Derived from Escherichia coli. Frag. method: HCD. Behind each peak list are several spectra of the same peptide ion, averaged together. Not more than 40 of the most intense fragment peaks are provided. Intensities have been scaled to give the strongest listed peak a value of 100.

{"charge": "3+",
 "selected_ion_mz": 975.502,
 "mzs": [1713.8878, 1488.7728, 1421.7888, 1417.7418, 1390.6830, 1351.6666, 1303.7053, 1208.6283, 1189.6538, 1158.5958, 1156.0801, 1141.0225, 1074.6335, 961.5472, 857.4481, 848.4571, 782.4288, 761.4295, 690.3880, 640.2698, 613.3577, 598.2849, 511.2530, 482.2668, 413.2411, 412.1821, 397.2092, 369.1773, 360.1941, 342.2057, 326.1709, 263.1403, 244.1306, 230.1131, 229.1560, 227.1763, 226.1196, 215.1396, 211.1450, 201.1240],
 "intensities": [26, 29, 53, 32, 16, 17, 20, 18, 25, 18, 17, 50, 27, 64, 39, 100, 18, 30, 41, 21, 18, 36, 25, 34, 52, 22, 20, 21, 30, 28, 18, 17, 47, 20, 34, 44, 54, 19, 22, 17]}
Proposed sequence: IIDALSPQ[+0.9840]GEVSPQANNDLLSAGMELLK - high, 98%
PTMs: deamidation on Q8; Formula: C126H210N32O45S; From protein: Uncharacterized protein YidB (yidB, P09996); Protein positions: 100-127; Residues whose order the peaks leave open: L5-S6, P7-S12, P13-Q14, G23-K28
Matched peaks: 848.4571 = y8; 961.5472 = y9; 226.1196 = internal PQ; 413.2411 = b4; 227.1763 = b2; 690.3880 = y6; 857.4481 = y16++; 1417.7418 = y13; 761.4295 = y7; 1488.7728 = y14; 342.2057 = b3; 1074.6335 = y10; 1713.8878 = y16; 1189.6538 = y11; 640.2698 = internal PQANND; 1303.7053 = y12; 613.3577 = b6; 201.1240 = internal LS